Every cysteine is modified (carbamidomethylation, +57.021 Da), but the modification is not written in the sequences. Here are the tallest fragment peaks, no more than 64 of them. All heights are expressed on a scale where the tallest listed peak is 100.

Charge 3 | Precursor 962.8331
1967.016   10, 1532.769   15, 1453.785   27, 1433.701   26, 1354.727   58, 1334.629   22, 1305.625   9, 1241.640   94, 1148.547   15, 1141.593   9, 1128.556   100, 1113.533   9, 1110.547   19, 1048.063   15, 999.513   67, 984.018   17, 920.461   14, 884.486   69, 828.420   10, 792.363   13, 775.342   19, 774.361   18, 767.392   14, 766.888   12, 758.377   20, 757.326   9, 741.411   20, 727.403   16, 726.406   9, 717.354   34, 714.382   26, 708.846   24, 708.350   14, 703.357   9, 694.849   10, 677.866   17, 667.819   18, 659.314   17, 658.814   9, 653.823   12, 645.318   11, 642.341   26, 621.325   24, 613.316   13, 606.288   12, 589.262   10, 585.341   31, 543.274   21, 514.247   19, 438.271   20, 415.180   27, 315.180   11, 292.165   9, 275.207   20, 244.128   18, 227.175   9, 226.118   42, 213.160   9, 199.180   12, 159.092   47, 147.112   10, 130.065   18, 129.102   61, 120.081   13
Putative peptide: GSVFNTWKPMWVVLLEDGIEFYKK (near certain)
PTMs: none | Precursor error: -1.8 ppm | Matched intensity: 89% | Bonds covered: 17 of 23 | Taxon: Homo sapiens | Measured neutral mass: 2885.477 Da | Stretches of unproven order: G1-V3, F4-T6, P9-M10, G18-I19
Ion assignments:
147.112  y1
275.207  y2
438.271  y3
585.341  y4
714.382  y5
884.486  y7
999.513  y8
1128.556  y9
1241.640  y10
621.325  y10 2+
1354.727  y11
677.866  y11 2+
1453.785  y12
727.403  y12 2+
1967.016  y16
984.018  y16 2+
1048.063  y17 2+
244.128  b3
606.288  b6
792.363  b7
920.461  b8
1148.547  b10
1334.629  b11
667.819  b11 2+
1433.701  b12
717.354  b12 2+
1532.769  b13
766.888  b13 2+
129.102  y1-H2O
1110.547  y9-H2O
226.118  b3-H2O
589.262  b6-NH3
774.361  b7-H2O
775.342  b7-NH3
658.814  b11-H2O 2+
659.314  b11-NH3 2+
708.350  b12-H2O 2+
708.846  b12-NH3 2+
758.377  b13-NH3 2+
199.180  int. LL-CO
213.160  int. VL
227.175  int. LL
292.165  int. YK
315.180  int. WK
415.180  int. PMW
514.247  int. PMWV
543.274  int. WKPM
613.316  int. PMWVV
120.081  F immonium
159.092  W immonium
767.392  b13 2+ isotope

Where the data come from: Material from Homo sapiens was analysed. Cleavage enzyme: trypsin. Fragmentation mode: HCD.